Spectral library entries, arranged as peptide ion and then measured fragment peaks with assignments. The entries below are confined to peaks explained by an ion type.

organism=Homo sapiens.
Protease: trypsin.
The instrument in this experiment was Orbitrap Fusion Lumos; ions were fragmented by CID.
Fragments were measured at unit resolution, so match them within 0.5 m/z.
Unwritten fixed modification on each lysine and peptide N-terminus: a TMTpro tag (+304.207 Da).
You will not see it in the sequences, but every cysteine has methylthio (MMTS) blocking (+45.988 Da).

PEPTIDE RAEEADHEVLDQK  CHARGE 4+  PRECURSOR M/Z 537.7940
290.4	94	y2(2+)
415.0	381	b8(3+)
448.1	999	b9(3+)
451.3	583	y1
452.3	110	y1+i
453.9	82	y5(2+) or y9(3+)
485.7	529	b10(3+)
518.8	109	y6(2+)
524.1	975	b11(3+)
557.5	199	b7(2+)
562.3	237	y2-NH3
563.4	62	y2-NH3+i
566.9	546	b12(3+)
579.4	567	y2
580.3	128	y2+i
621.9	304	b8(2+)
671.5	350	b9(2+)
694.4	274	y3
695.4	125	y3+i
728.0	166	b10(2+)
807.5	179	y4
Probability correct: 0.99

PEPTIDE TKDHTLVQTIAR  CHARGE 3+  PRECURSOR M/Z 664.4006
451.3	219	y8(2+)
477.4	999	b3(2+)
546.0	158	b4(2+)
588.3	92	y5
653.0	291	b6(2+)
658.8	757	p-H2O(3+)
687.4	65	y6
702.7	108	b7(2+)
793.6	91	y11(2+)
800.5	68	y7
901.6	114	y8
909.3	183	b11(2+)
1038.6	304	y9
1039.6	250	y9+i
1173.6	200	b5-H2O
1174.6	164	b5-H2O+i
Probability correct: 0.99

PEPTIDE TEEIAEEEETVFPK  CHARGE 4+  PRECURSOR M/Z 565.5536
274.7	622	y2(2+)
348.3	458	y3(2+)
424.8	300	b5(2+)
451.3	225	y1
452.3	83	y1+i
512.9	93	y6(2+)
535.3	57	b2
548.4	999	y2
549.5	135	y2+i
553.8	139	b7(2+)
577.4	54	y7(2+)
618.4	57	b8(2+)
641.9	126	y8(2+)
664.3	199	b3
682.8	47	b9(2+)
695.4	118	y3
706.4	214	y9(2+)
724.3	117	b10-H2O(2+)
742.1	116	y10(2+)
773.8	652	b11-H2O(2+)
777.4	124	b4
783.0	165	b11(2+)
848.4	60	b5
856.6	382	b12(2+)
Probability correct: 0.99

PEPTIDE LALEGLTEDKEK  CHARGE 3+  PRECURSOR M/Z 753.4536
418.3	333	b1
451.3	244	y1
489.3	150	b2
507.0	999	y3(2+)
564.4	148	y4(2+)
602.2	175	b3
731.5	333	b4
732.5	188	b4+i
747.5	368	p-H2O(3+)
764.6	457	y8(2+)
829.3	200	y9(2+)
840.1	97	b10(2+)
901.6	134	b6
904.8	347	b11(2+)
921.3	258	y11(2+)
1002.5	130	b7
1246.6	371	b9
1247.6	303	b9+i
Probability correct: 0.99